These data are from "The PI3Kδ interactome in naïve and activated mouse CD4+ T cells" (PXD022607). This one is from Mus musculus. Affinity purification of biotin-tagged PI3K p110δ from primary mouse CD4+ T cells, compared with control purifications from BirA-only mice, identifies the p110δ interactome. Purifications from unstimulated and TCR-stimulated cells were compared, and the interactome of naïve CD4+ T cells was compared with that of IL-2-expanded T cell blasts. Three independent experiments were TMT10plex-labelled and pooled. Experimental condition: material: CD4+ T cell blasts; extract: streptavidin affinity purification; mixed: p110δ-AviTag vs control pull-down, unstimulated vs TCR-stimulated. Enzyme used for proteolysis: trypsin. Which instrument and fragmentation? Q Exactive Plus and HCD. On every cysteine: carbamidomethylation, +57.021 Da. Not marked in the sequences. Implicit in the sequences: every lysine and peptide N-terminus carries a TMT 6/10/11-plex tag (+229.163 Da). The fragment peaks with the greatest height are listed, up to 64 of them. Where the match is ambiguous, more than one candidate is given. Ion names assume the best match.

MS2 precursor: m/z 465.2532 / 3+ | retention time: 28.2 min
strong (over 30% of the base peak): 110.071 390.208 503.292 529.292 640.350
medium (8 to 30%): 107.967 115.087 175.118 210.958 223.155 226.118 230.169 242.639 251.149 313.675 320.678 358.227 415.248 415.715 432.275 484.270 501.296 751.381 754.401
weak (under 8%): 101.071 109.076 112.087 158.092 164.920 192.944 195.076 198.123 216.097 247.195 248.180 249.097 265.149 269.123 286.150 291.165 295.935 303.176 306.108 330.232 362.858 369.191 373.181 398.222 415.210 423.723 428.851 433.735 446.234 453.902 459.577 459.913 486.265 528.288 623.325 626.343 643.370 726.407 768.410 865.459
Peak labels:
y1 175.118
y2 303.176
y3 390.208
y4 503.292
y5 640.350
y5^2 320.678
y6 768.410
y7 865.459
b1 358.227
b2 415.248
b3 529.292
b4 626.343
b5 754.401
b6^2 446.234
y1-NH3 158.092
y2-NH3 286.150
y3-NH3 373.181
y4-NH3 486.265
y5-NH3 623.325
y6-NH3 751.381
b2-NH3 398.222
a1 330.232
a3 501.296
a5 726.407
precursor-NH3^3 459.577
PQ-CO internal 198.123
SQ internal 216.097
HL-CO internal 223.155
PQ internal 226.118
HL internal 251.149
GNP internal 269.123
Imm-Q 101.071
Imm-H 110.071
Imm-R-NH3 112.087
whole tag 230.169
precursor-NH3^3 iso1 459.913
Putative peptide: QGNPQHLSQR
Conf.: 0.99
Alternatives: nothing close
Mods: only the fixed ones | Cleavages seen: 9 of 9 | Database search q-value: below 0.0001 | Organism: Mus musculus | Precursor neutral mass: 1392.738 Da | Order not shown by the fragments: none